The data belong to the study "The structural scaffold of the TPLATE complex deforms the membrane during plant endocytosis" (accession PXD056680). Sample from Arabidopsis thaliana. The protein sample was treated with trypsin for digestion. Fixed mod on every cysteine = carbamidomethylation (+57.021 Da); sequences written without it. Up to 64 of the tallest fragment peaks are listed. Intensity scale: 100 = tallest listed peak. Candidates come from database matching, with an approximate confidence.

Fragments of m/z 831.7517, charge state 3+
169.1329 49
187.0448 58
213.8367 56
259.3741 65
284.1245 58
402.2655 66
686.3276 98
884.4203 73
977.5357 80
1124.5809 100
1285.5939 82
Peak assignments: [(402.27, "y(4)"), (686.33, "y(12)++"), (884.42, "y(16)++"), (1124.58, "y(10)")]
Best match: LEQNQLPDALSCFDEAFLALAK
Assignment confidence: 0.60